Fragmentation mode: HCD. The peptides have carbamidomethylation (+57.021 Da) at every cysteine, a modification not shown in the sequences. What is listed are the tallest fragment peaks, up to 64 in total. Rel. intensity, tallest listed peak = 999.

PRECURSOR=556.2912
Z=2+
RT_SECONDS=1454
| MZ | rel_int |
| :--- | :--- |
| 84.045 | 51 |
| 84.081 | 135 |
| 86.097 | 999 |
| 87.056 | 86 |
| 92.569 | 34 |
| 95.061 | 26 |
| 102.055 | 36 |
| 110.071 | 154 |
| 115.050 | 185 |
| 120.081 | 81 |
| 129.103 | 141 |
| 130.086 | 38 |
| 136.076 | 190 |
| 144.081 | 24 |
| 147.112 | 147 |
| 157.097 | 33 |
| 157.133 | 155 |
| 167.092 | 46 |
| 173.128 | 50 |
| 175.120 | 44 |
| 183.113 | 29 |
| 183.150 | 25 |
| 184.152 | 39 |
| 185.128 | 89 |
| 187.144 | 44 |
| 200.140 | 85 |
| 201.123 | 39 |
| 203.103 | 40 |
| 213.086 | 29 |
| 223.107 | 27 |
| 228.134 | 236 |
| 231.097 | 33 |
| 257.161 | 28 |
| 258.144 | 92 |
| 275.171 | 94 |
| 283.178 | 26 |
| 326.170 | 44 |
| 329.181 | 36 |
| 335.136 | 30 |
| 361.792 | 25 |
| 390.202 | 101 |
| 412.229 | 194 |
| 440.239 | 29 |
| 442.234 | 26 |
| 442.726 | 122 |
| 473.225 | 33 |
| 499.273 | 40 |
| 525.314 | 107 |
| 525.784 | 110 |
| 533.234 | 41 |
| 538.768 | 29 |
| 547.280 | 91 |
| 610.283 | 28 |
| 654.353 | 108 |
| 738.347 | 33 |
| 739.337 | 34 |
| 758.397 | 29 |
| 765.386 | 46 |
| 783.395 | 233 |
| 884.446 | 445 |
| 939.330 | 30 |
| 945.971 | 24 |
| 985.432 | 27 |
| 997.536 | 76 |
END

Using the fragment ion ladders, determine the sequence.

The precursor ion (m/z 556.2912, charge 2+) has a neutral mass of 1110.568 Da.

In the y series, reading runs from the C-terminus and begins at water plus a proton (19.018):
y1 147.112: +128.094 = K
y2 275.171: +128.059 = Q
y3 412.229: +137.058 = H
y4 525.314: +113.085 = L/I
y5 654.353: +129.039 = E
y6 783.395: +129.042 = E
y7 884.446: +101.051 = T
y8 997.536: +113.090 = L/I
Beyond the last y ion, up to the whole peptide (MH+): 114.04 = a mass that would fit N, or G + G

Start at 1.007 (a proton) and follow the b series from the N-terminus:
b 115.050: +114.043 = a mass that would fit N, or G + G
b 228.134: +113.084 = L/I
b 329.181: +101.047 = T

That gives (114.043 Da)LTEELHQK; these steps do not settle the rest. Read L as L or I.

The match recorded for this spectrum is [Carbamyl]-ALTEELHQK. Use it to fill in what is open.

[Carbamyl]-A weighs 114.043, for the gap of 114.043.
Whole peptide: calculated 1110.567 Da, measured 1110.568.

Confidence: confident
What each peak is: 84.05 imm(E-18), 84.08 imm(K-17), 86.10 imm(L/I), 87.06 a1, 102.06 imm(E), 110.07 imm(H), 115.05 b1, 129.10 y1-18, 130.09 y1-17, 147.11 y1, 200.14 a2, 203.10 internal TE-28, 213.09 internal TE-18, 228.13 b2, 231.10 internal TE, 257.16 y2-18, 258.14 y2-17, 275.17 y2, 329.18 b3, 412.23 y3, 442.73 y7(2+), 473.23 internal LTEE, 499.27 y8(2+), 525.31 y4, 547.28 precursor-18(2+), 654.35 y5, 765.39 y6-18, 783.40 y6, 884.45 y7, 997.54 y8